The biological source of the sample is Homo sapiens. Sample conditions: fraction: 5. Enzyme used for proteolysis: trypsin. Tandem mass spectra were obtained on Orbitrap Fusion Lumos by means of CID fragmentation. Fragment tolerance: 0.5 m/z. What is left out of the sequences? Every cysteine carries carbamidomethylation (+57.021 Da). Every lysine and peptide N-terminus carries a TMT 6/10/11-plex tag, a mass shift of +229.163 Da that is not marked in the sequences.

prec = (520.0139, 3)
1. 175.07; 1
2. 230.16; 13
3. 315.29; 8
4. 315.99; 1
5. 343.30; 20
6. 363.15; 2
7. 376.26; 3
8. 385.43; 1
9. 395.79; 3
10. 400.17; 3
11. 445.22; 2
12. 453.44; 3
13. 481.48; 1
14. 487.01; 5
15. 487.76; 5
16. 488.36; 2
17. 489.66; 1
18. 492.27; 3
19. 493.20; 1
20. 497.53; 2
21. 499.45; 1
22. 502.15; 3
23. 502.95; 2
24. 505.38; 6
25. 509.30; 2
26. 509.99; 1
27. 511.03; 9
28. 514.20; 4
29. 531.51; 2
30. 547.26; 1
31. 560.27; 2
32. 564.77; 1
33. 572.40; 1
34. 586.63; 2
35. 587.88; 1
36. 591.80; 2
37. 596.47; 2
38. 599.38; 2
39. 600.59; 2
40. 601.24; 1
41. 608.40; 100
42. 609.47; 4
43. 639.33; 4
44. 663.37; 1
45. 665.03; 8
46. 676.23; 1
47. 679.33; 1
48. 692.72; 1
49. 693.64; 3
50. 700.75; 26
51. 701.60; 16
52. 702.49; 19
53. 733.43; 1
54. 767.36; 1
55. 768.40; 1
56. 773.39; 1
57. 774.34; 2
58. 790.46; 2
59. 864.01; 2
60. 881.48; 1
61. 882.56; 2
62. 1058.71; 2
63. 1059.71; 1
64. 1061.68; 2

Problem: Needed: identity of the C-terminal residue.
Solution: K (lysine).

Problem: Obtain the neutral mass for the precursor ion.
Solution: With 1.00728 as the proton mass, (m/z − 1.00728) × 3 = 1557.020 Da.

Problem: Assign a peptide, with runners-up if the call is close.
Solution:
1. IPTQVGKK: very high

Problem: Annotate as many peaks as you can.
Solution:
* 315.29 = a1
* 343.30 = b1
* 376.26 = y1
* 395.79 = y3^2
* 445.22 = y4^2
* 514.20 = precursor-18^3
* 608.40 = y7^2
* 790.46 = y3

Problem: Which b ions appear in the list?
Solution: b1.

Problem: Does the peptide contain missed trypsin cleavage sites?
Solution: The number of missed sites is 1: after K7.